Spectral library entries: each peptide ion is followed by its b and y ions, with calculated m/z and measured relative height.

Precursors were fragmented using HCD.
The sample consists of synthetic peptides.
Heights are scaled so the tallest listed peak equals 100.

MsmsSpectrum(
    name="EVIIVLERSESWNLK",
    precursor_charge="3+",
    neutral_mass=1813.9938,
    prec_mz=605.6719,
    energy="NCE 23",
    mz=np.array([147.113, 229.118, 342.202, 455.286, 510.267, 574.788, 631.330, 647.351, 680.865, 737.407, 778.409, 793.949]),
    height=np.array([2, 17, 6, 2, 5, 17, 60, 3, 100, 67, 2, 57]),
    ion=["y1", "b2", "b3", "b4", "y8^2+", "y9^2+", "y10^2+", "y5", "y11^2+", "y12^2+", "b13^2+", "y13^2+"]
)

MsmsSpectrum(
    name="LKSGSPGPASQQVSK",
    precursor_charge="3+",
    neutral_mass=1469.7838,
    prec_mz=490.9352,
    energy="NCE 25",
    mz=np.array([147.113, 234.145, 242.186, 285.666, 314.177, 333.213, 338.685, 362.703, 398.222, 422.730, 441.738, 451.241, 461.272, 473.272, 499.767, 543.283, 569.796, 589.330, 615.310, 619.330, 627.346, 676.362, 679.357, 747.400, 795.436, 844.452, 901.474]),
    height=np.array([17, 15, 14, 5, 10, 7, 8, 15, 15, 100, 5, 3, 8, 10, 38, 3, 5, 14, 8, 4, 76, 58, 6, 33, 5, 16, 9]),
    ion=["y1", "y2", "b2", "b6^2+", "b7^2+", "y3", "y6^2+", "b8^2+", "b9^2+", "y8^2+", "b10^2+", "y9^2+", "y4", "b5", "y10^2+", "y11^2+", "b12^2+", "y5", "y13^2+", "b13^2+", "b7", "y6", "y14^2+", "y7", "b9", "y8", "y9"]
)

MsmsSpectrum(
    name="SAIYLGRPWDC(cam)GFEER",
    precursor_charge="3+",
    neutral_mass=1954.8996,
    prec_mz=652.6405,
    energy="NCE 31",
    mz=np.array([159.076, 175.119, 272.160, 304.162, 399.166, 433.204, 435.224, 548.308, 580.273, 598.245, 637.294, 676.296, 704.807, 761.349, 762.359, 797.325, 842.880, 891.401, 899.422, 912.352, 934.941, 1044.562, 1098.431, 1195.484]),
    height=np.array([13, 10, 20, 14, 1, 1, 5, 1, 1, 5, 3, 3, 55, 63, 19, 18, 100, 1, 17, 2, 1, 1, 1, 10]),
    ion=["b2", "y1", "b3", "y2", "y6^2+", "y3", "b4", "b5", "y4", "y9^2+", "y5", "y10^2+", "y11^2+", "y12^2+", "b13^2+", "y6", "y13^2+", "b15^2+", "y14^2+", "y7", "y15^2+", "b9", "y8", "y9"]
)

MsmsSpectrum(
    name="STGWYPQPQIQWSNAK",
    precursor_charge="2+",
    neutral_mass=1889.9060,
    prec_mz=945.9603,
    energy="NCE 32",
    mz=np.array([147.113, 189.087, 218.150, 246.108, 332.193, 419.225, 432.188, 536.283, 595.251, 600.312, 605.304, 648.838, 730.370, 733.363, 820.362, 846.447, 974.505, 1071.558, 1199.617, 1296.670, 1459.733]),
    height=np.array([4, 5, 3, 6, 5, 13, 32, 9, 24, 1, 19, 10, 12, 20, 3, 10, 3, 100, 3, 94, 12]),
    ion=["y1", "b2", "y2", "b3", "y3", "y4", "b4", "y9^2+", "b5", "y10^2+", "y5", "y11^2+", "y12^2+", "y6", "b7", "y7", "y8", "y9", "y10", "y11", "y12"]
)

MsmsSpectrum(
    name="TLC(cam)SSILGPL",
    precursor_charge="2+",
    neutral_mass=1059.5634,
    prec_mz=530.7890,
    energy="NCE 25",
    mz=np.array([132.102, 215.139, 229.155, 286.176, 399.260, 662.318, 832.423]),
    height=np.array([14, 10, 100, 66, 19, 11, 6]),
    ion=["y1", "b2", "y2", "y3", "y4", "b6", "b8"]
)

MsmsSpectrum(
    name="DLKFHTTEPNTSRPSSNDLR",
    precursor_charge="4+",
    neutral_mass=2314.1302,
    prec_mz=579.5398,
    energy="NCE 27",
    mz=np.array([229.118, 288.203, 321.174, 371.698, 422.222, 448.560, 472.749, 486.743, 535.269, 566.789, 571.285, 623.810, 641.341, 653.649, 672.337, 676.652, 686.331, 696.347, 736.858, 787.382, 788.390, 837.906, 972.479]),
    height=np.array([9, 52, 6, 7, 8, 40, 6, 15, 9, 12, 16, 14, 15, 9, 100, 14, 7, 23, 25, 27, 12, 14, 8]),
    ion=["b2", "y2", "b5^2+", "b6^2+", "b7^2+", "y12^3+", "y8^2+", "b8^2+", "b9^2+", "y10^2+", "b15^3+", "y11^2+", "b5", "y17^3+", "y12^2+", "b18^3+", "b12^2+", "y18^3+", "y13^2+", "y14^2+", "y7", "y15^2+", "b8"]
)

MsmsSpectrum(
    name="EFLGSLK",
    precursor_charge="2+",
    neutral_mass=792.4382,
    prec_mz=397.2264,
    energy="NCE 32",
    mz=np.array([147.113, 259.171, 260.197, 277.118, 332.705, 347.229, 390.202, 404.250, 517.334, 664.403]),
    height=np.array([27, 6, 18, 4, 1, 13, 1, 100, 40, 2]),
    ion=["y1", "y5^2+", "y2", "b2", "y6^2+", "y3", "b3", "y4", "y5", "y6"]
)

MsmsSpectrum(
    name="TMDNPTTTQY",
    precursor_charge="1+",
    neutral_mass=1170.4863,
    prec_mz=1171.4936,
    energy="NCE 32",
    mz=np.array([233.095, 310.140, 348.122, 411.187, 462.165, 512.235, 559.218, 660.266, 710.336, 761.313, 862.361]),
    height=np.array([56, 36, 54, 12, 86, 13, 33, 26, 100, 19, 11]),
    ion=["b2", "y2", "b3", "y3", "b4", "y4", "b5", "b6", "y6", "b7", "b8"]
)

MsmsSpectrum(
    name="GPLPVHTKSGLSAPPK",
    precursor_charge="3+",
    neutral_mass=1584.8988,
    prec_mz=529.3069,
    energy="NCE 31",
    mz=np.array([147.113, 155.081, 244.166, 268.166, 341.218, 412.255, 415.748, 442.764, 459.264, 493.287, 499.287, 544.317, 561.817, 601.346, 611.351, 612.372, 623.351, 659.878, 669.393, 671.878, 702.393, 716.420, 720.404, 756.425, 884.520, 985.568, 1122.627]),
    height=np.array([3, 48, 7, 11, 33, 3, 1, 1, 1, 2, 4, 2, 26, 1, 6, 2, 4, 100, 4, 1, 1, 26, 1, 10, 5, 8, 3]),
    ion=["y1", "b2", "y2", "b3", "y3", "y4", "b8^2+", "y9^2+", "b9^2+", "y10^2+", "y5", "b11^2+", "y11^2+", "b6", "y12^2+", "y6", "b13^2+", "y13^2+", "y7", "b14^2+", "b7", "y14^2+", "b15^2+", "y8", "y9", "y10", "y11"]
)

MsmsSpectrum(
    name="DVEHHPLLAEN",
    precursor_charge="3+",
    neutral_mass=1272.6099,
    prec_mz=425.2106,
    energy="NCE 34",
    mz=np.array([133.061, 215.103, 309.635, 358.162, 397.214, 414.704, 471.246, 481.204, 506.764, 618.263, 656.361, 715.316, 828.400, 941.484, 1012.521]),
    height=np.array([98, 9, 2, 12, 2, 100, 59, 13, 22, 51, 2, 6, 21, 5, 3]),
    ion=["y1", "b2", "b5^2+", "b6^2+", "y7^2+", "b7^2+", "b8^2+", "b4", "b9^2+", "b5", "y6", "b6", "b7", "b8", "b9"]
)

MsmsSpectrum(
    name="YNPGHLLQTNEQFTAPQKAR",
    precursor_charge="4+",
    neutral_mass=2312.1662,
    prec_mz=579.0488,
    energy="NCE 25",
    mz=np.array([278.114, 300.185, 398.211, 459.761, 506.927, 523.791, 582.316, 588.312, 599.362, 628.003, 645.333, 647.010, 670.399, 679.361, 695.857, 698.336, 717.375, 759.887, 771.447, 771.870, 795.415, 816.429, 872.971, 918.516, 941.500]),
    height=np.array([28, 4, 1, 4, 2, 4, 11, 6, 7, 5, 5, 3, 2, 100, 9, 1, 11, 7, 3, 1, 1, 4, 4, 3, 1]),
    ion=["b2", "y5^2+", "b7^2+", "y8^2+", "y13^3+", "y9^2+", "y15^3+", "y10^2+", "y5", "y16^3+", "y11^2+", "y17^3+", "y6", "y18^3+", "y12^2+", "b12^2+", "y19^3+", "y13^2+", "y7", "b13^2+", "b7", "y14^2+", "y15^2+", "y8", "y16^2+"]
)

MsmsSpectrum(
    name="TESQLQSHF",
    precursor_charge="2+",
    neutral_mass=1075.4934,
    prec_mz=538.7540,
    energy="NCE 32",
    mz=np.array([166.086, 231.098, 259.622, 303.145, 316.164, 318.130, 380.193, 390.177, 423.709, 446.188, 456.215, 488.230, 518.236, 559.272, 631.320, 759.378, 846.410, 911.422, 975.453]),
    height=np.array([3, 76, 1, 35, 1, 7, 1, 38, 2, 4, 1, 1, 25, 3, 45, 8, 100, 1, 5]),
    ion=["y1", "b2", "y4^2+", "y2", "y5^2+", "b3", "y6^2+", "y3", "y7^2+", "b4", "b8^2+", "y8^2+", "y4", "b5", "y5", "y6", "y7", "b8", "y8"]
)